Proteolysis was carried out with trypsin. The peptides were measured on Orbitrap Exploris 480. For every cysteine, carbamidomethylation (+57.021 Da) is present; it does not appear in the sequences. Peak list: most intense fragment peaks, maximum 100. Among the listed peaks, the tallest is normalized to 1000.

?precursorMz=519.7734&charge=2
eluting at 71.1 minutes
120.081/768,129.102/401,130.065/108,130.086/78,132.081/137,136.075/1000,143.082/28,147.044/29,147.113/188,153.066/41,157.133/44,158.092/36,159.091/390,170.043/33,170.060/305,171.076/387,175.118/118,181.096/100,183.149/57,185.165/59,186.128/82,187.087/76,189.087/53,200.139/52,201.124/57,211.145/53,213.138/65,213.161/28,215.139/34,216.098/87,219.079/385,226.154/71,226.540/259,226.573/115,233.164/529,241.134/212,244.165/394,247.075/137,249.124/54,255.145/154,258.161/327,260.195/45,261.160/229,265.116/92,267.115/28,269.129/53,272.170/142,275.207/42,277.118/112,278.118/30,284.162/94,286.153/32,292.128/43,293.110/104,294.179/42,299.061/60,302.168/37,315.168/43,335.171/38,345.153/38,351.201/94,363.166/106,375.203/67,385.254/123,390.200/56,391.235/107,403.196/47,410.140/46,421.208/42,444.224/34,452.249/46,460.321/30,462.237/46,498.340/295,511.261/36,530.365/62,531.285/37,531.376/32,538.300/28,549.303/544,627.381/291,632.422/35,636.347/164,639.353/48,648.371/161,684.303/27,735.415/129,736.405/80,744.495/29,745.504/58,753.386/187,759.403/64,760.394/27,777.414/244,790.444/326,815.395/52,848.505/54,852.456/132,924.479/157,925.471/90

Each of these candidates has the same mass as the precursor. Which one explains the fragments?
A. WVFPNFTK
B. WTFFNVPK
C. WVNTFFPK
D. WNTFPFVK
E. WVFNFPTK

C, i.e. WVNTFFPK.

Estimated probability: 99%
Matched peaks: y1 +K (147.113), y2 +P (244.165), y3 +F (391.235), y4 +F (538.300), y5 +T (639.353), y6 +N (753.386), y7 +V (852.456), b2 +WV (286.153), y1-H2O (129.102), y1-NH3 (130.086), y2-H2O (226.154), a2 (258.161), precursor-NH3^2 (511.261), internal-VNT (315.168), internal-NTF-H2O (345.153), internal-NTF (363.166), immonium F (120.081), immonium W (159.091)